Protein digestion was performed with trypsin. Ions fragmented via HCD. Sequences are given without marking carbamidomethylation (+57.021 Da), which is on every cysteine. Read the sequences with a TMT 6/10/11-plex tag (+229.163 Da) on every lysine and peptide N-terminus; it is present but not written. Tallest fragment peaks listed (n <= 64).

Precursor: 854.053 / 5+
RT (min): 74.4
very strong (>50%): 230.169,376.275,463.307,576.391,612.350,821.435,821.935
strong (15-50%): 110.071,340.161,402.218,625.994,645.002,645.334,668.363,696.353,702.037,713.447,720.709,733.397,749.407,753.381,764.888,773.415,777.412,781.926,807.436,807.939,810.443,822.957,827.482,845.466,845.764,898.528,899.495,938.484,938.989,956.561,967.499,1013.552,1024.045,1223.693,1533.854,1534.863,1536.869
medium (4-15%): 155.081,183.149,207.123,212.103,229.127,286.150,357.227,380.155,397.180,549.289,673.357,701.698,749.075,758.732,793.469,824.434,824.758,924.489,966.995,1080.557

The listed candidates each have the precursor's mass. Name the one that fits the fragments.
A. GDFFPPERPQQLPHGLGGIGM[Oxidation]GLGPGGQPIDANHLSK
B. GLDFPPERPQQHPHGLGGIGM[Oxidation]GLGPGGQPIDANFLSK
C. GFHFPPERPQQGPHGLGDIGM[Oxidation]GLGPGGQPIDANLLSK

Candidate A: GDFFPPERPQQLPHGLGGIGM[Oxidation]GLGPGGQPIDANHLSK.

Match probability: 99%
Marked peaks:
- 821.94: b12^2+ iso1
- 463.31: y2
- 821.44: b12^2+
- 612.35: y9^2+
- 376.28: y1
- 576.39: y3
- 230.17: whole tag
- 1223.69: y9
- 696.35: b4
- 764.89: b11^2+
- 810.44: y14^2+
- 938.99: b14^2+ iso1
- 720.71: b18^3+
- 645.33: b15^3+ iso1
- 967.50: b15^2+ iso1
- 1013.55: y7
- 713.45: y4
- 402.22: b2
- 898.53: y6
- 340.16: int(PGGQ)
- 645.00: b15^3+
- 938.48: b14^2+
- 625.99: b14^3+
- 777.41: b20^3+
- 781.93: y13^2+
- 668.36: a4
- 827.48: y5
- 702.04: b17^3+ iso1
- 110.07: imm. H
- 733.40: y12^2+
- 773.42: y13-NH3^2+
- 549.29: b3
- 967.00: b15^2+
- 1080.56: b18^2+
- 155.08: int(GP)
- 701.70: b17^3+
- 357.23: y4^2+
- 212.10: int(GPG)
- 286.15: int(ER)